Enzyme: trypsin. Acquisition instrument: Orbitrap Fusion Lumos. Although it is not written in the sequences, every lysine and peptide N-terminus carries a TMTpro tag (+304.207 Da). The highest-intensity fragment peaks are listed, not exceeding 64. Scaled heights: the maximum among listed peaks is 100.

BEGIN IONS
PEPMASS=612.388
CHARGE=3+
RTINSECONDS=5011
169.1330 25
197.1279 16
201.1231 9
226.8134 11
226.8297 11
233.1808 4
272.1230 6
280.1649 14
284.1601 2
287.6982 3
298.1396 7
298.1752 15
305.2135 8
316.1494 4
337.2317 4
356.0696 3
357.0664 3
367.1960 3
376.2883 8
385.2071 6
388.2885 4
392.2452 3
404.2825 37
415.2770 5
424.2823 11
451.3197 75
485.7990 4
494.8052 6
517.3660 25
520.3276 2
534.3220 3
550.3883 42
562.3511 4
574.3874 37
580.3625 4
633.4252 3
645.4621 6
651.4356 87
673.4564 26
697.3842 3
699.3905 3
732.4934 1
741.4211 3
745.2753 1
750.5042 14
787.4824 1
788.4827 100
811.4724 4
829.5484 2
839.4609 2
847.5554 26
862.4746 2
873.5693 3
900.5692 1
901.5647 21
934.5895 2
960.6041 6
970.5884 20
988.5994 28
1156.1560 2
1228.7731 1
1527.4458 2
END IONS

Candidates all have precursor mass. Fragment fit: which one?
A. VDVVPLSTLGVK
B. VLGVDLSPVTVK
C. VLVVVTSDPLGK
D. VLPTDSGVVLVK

B
b and y ions matched: 3 for A, 14 for B, 3 for C and 4 for D.

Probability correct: 99%
Assigned peaks:
  451.3197 y1
  550.3883 y2
  651.4356 y3
  750.5042 y4
  847.5554 y5
  424.2823 y5^2
  934.5895 y6
  404.2825 b1
  517.3660 b2
  574.3874 b3
  673.4564 b4
  788.4827 b5
  901.5647 b6
  988.5994 b7
  633.4252 y3-H2O
  732.4934 y4-H2O
  829.5484 y5-H2O
  415.2770 y5-H2O^2
  970.5884 b7-H2O
  376.2883 a1
  645.4621 a4
  873.5693 a6
  960.6041 a7
  169.1330 internal PV-CO
  197.1279 internal PV
  201.1231 internal LS
  272.1230 internal GVD
  280.1649 internal LSP-H2O
  284.1601 internal SPV
  298.1396 internal DLS-H2O
  298.1752 internal LSP
  316.1494 internal DLS
  385.2071 internal LGVD
  305.2135 intact tag